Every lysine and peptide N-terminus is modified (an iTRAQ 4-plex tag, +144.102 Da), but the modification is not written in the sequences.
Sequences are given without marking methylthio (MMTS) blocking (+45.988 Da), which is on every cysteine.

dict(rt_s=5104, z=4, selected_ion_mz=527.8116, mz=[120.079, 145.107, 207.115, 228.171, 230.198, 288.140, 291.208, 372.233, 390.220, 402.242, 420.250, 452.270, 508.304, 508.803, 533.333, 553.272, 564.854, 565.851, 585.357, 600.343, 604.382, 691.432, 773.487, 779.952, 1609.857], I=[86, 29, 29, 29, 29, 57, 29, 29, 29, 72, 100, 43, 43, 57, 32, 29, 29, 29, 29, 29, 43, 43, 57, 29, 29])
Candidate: KVAADEILAAFSAIEK (confidence 0.90)
Chemical formula: C88[13C]9H162N21[15N]3O27
Error: -3.9 ppm
Backbone bonds with an ion: 6 of 15
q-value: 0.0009
Neutral mass: 2107.217 Da
Order not fixed by the main ion series: K1-D5, E6-I7, A9-S12, E15-K16
Explained peaks: 420.250 is y2 | 533.333 is y3 | 604.382 is y4 | 773.487 is b5 | 508.304 is b7^2 | 564.854 is b8^2 | 402.242 is y2-18 | 779.952 is b13-17^2 | 120.079 is immonium F

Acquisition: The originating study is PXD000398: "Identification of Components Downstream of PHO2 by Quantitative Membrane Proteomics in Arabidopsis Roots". The sample material stems from Arabidopsis thaliana. Root membrane proteins were digested with trypsin, labelled with iTRAQ 4-plex and fractionated by SCX. LC-MS/MS ran on a Waters Q-TOF Premier (replicate 1) or an AB SCIEX TripleTOF 5600 (replicates 2 and 3). Sample details: material: root; fraction: SCX fraction 48. Proteins were subjected to digestion with trypsin. Data acquired on TripleTOF 5600.